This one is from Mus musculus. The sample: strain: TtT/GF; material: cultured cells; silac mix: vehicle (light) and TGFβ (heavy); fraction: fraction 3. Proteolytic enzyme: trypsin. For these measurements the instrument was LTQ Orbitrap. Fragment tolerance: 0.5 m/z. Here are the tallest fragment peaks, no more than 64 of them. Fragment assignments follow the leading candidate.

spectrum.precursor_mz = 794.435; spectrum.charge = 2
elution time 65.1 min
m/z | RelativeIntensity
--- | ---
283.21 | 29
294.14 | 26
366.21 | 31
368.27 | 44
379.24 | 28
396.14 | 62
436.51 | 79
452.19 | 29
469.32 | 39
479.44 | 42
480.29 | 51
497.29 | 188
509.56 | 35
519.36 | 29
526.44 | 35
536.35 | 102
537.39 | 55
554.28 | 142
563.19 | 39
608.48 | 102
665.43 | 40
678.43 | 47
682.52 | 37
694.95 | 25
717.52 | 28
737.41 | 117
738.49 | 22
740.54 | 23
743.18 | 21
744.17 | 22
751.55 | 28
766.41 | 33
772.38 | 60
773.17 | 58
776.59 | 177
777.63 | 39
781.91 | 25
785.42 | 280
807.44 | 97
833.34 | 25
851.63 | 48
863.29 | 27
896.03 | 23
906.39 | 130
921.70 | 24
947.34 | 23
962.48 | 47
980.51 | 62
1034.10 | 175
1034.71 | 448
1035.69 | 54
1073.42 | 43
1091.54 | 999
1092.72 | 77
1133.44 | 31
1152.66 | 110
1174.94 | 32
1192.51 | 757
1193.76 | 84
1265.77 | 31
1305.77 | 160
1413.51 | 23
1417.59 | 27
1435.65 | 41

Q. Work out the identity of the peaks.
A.
y4 436.51
y6 608.48
y7 737.41
y10 1034.71
y11 1091.54
y12 1192.51
y13 1305.77
y14 2+ 717.52
b3 283.21
b4 396.14
b5 497.29
b6 554.28
b9 851.63
b10 980.51
b12 1152.66
b13 1265.77
b15 1435.65
b4-NH3 379.24
b5-H2O 479.44
b5-NH3 480.29
b6-H2O 536.35
b10-H2O 962.48
b15-H2O 1417.59
a4 368.27
a6 526.44
precursor-H2O 2+ 785.42
y10 M+1 1035.69
y11 M+1 1092.72

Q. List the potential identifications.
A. GPQITGPSLEGDLGLK(+6.02)
Chance of being right: 99%

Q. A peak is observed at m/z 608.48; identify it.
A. The signal at m/z 608.48 corresponds to y6, namely the last 6 residues (GDLGLK), charge 1+.

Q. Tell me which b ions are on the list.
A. b3, b4, b5, b6, b9, b10, b12, b13 and b15.